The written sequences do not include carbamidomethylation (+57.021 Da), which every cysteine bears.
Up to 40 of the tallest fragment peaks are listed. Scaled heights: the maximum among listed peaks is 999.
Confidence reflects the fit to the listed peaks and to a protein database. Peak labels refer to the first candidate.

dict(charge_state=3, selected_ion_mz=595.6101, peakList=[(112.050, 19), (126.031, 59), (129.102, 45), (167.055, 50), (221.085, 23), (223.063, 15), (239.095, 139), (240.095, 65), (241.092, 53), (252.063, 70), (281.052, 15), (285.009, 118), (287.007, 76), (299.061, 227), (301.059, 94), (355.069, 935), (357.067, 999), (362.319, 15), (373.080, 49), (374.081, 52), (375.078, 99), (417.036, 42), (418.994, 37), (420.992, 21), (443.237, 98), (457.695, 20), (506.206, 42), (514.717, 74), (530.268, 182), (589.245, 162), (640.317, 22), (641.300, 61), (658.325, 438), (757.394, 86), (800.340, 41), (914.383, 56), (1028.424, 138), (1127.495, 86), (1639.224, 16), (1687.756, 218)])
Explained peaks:
- 443.237: y_4
- 457.695: b_8 2+
- 506.206: b_9-NH3 2+
- 514.717: b_9 2+
- 530.268: y_5
- 589.245: b_5
- 640.317: y_6-H2O
- 641.300: y_6-NH3
- 658.325: y_6
- 757.394: y_7
- 800.340: b_7
- 914.383: b_8
- 1028.424: b_9
- 1127.495: b_10
Best candidate: KDESEPNNNVQSPGNR
How sure: fairly high, 90%
PTMs: none | Chemical formula: C70H113N25O30 | Mass error: -0.0 ppm | Share of listed intensity explained: 30% | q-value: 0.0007 | Measured neutral mass: 1783.808 Da | Order taken from the database: K1-E5, P6-N7, P13-R16

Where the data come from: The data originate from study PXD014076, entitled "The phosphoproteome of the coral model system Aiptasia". Species sampled: Exaiptasia diaphana. Sample conditions: material: whole anemones; extract: TiO2 phosphopeptide enrichment after high pH fractionation. Digest: trypsin. The software merged each recognised isotope cluster into one peak at charge 1.